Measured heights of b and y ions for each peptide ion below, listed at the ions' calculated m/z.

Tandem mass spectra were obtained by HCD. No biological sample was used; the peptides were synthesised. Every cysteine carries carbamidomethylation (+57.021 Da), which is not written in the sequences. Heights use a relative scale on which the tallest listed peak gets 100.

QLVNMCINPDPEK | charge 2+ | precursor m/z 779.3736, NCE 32
[147.113 13] (y1)
[242.150 43] (b2)
[276.155 6] (y2)
[341.218 26] (b3)
[373.208 100] (y3)
[455.261 3] (b4)
[488.235 6] (y4)
[552.247 2] (y9 2+)
[585.288 69] (y5)
[586.302 14] (b5)
[609.268 2] (y10 2+)
[699.331 42] (y6)
[812.415 27] (y7)
[972.445 51] (y8)
[973.459 13] (b8)
[1103.486 30] (y9)
[1217.529 57] (y10)
[1316.597 32] (y11)
[1429.681 2] (y12)

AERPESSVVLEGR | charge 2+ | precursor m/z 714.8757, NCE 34
[175.119 27] (y1)
[201.087 13] (b2)
[232.140 61] (y2)
[357.188 44] (b3)
[361.183 5] (y3)
[428.712 1] (b8 2+)
[474.267 7] (y4)
[478.246 2] (b9 2+)
[536.785 10] (y10 2+)
[573.336 8] (y5)
[583.283 11] (b5)
[599.309 2] (b11 2+)
[614.836 34] (y11 2+)
[672.404 4] (y6)
[679.357 1] (y12 2+)
[757.348 8] (b7)
[759.436 9] (y7)
[846.468 31] (y8)
[856.416 23] (b8)
[955.484 29] (b9)
[975.511 9] (y9)
[1068.568 12] (b10)
[1072.563 100] (y10)
[1197.611 34] (b11)
[1254.632 9] (b12)

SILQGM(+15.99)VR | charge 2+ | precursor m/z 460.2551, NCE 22
[175.119 2] (y1)
[201.123 57] (b2)
[274.187 3] (y2)
[303.655 6] (y5 2+)
[314.207 17] (b3)
[360.197 100] (y6 2+)
[416.739 3] (y7 2+)
[421.223 2] (y3)
[442.266 6] (b4)
[478.244 55] (y4)
[606.303 64] (y5)
[719.387 96] (y6)

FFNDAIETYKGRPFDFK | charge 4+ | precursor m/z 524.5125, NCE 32
[147.113 22] (y1)
[294.181 100] (y2)
[295.144 22] (b2)
[409.187 3] (b3)
[420.224 2] (y10 3+)
[433.730 3] (y7 2+)
[463.238 4] (y11 3+)
[497.777 6] (y8 2+)
[500.933 5] (y12 3+)
[524.214 6] (b4)
[524.612 13] (y13 3+)
[562.947 7] (b14 3+)
[579.309 13] (y9 2+)
[600.969 17] (y15 3+)
[601.290 19] (b15 3+)
[629.833 34] (y10 2+)
[649.992 8] (y16 3+)
[650.312 9] (b16 3+)
[653.329 8] (y5)
[694.354 83] (y11 2+)
[750.896 58] (y12 2+)
[786.414 53] (y13 2+)
[843.928 43] (y14 2+)
[866.452 15] (y7)
[900.949 16] (y15 2+)
[994.547 6] (y8)
[1157.610 3] (y9)
[1258.658 3] (y10)
[1387.700 3] (y11)

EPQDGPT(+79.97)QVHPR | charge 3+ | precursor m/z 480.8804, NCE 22
[205.119 2] (y3 2+)
[227.103 2] (b2)
[254.653 3] (y4 2+)
[272.172 18] (y2)
[409.231 20] (y3)
[457.716 22] (y7 2+)
[486.227 100] (y8 2+)
[508.299 6] (y4)
[543.740 80] (y9 2+)
[607.769 7] (y10 2+)
[636.358 3] (y5)

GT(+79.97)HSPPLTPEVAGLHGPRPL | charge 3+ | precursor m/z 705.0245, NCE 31
[229.155 2] (y2)
[338.698 10] (y6 2+)
[395.240 2] (y7 2+)
[423.751 3] (y8 2+)
[459.269 4] (y9 2+)
[463.134 4] (b4)
[482.309 5] (y4)
[508.804 4] (y10 2+)
[539.330 18] (y5)
[621.851 19] (y12 2+)
[672.375 32] (y13 2+)
[676.389 15] (y6)
[728.917 1] (y14 2+)
[777.444 11] (y15 2+)
[789.473 2] (y7)
[825.970 100] (y16 2+)
[846.494 15] (y8)
[869.486 12] (y17 2+)
[871.371 2] (b8)
[917.532 15] (y9)
[1016.600 5] (y10)
[1145.643 3] (y11)
[1242.695 20] (y12)
[1343.743 3] (y13)
[1456.827 1] (y14)
[1553.880 2] (y15)